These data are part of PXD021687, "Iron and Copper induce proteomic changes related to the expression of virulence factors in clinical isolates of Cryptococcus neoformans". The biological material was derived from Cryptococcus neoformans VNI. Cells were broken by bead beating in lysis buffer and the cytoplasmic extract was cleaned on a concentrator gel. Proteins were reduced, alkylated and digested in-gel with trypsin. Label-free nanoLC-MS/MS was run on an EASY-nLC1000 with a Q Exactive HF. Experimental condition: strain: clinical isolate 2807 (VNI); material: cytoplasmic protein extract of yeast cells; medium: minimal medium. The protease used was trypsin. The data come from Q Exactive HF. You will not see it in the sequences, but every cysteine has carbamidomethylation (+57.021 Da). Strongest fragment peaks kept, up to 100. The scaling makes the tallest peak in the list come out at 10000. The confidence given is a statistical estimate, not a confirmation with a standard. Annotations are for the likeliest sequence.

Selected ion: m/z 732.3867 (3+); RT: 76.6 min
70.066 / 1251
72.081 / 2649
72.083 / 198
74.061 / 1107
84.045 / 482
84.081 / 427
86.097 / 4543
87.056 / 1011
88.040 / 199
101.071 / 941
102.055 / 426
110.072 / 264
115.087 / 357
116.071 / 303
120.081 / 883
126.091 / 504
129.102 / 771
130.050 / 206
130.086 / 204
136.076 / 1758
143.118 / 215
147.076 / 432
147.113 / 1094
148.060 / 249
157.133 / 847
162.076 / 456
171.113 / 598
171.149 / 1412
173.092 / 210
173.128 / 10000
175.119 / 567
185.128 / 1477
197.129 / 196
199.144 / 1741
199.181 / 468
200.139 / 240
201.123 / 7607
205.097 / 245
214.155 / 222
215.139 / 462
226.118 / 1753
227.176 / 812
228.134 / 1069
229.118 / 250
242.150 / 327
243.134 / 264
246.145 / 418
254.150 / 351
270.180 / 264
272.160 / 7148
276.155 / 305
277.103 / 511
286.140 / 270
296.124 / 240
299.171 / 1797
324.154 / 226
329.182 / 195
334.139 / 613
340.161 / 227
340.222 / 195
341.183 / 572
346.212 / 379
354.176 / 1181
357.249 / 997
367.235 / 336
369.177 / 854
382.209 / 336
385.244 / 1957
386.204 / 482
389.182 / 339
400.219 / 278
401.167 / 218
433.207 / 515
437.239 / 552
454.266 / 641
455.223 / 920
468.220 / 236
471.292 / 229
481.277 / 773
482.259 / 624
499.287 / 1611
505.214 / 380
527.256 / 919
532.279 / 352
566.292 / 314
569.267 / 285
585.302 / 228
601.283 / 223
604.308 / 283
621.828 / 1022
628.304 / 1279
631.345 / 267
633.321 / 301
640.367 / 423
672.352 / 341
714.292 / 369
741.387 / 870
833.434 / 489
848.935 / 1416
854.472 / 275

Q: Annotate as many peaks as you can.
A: y1 147.113 | y1++ 74.061 | y2 276.155 | y5 527.256 | y6 628.304 | y7 741.387 | y8 854.472 | y11++ 621.828 | y12++ 672.352 | y15++ 848.935 | b2 201.123 | b3 272.160 | b4 385.244 | b5 499.287 | y1-H2O 129.102 | y1-NH3 130.086 | b3-H2O 254.150 | b4-H2O 367.235 | b5-H2O 481.277 | b5-NH3 482.259 | a2 173.128 | a4 357.249 | a5 471.292 | internal VA-CO 143.118 | internal AL-CO 157.133 | internal VA 171.113 | internal AL 185.128 | internal LT-H2O 197.129 | internal LL-CO 199.181 | internal LN-CO 200.139 | internal LT 215.139 | internal PQ 226.118 | internal LL 227.176 | internal LN 228.134 | internal ALN 299.171 | internal LTGG 329.182 | internal NPQ 340.161 | internal PQQ 354.176 | internal PQY 389.182 | internal PQQT 455.223 | internal NPQQ 468.220 | P immonium 70.066 | V immonium 72.081 | E-H2O immonium 84.045 | K-NH3 immonium 84.081 | L/I immonium 86.097 | N immonium 87.056 | Q immonium 101.071 | E immonium 102.055 | H immonium 110.072 | Y immonium 136.076

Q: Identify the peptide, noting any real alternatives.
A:
  TVALNPQQTPQYLLTGGHEK - secure, 99%

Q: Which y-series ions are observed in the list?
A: y1, y2, y5, y6, y7, y8, y11, y12 and y15.

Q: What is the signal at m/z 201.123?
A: The identity of the m/z 201.123 peak is b2: the first 2 residues (TV), charge 1+.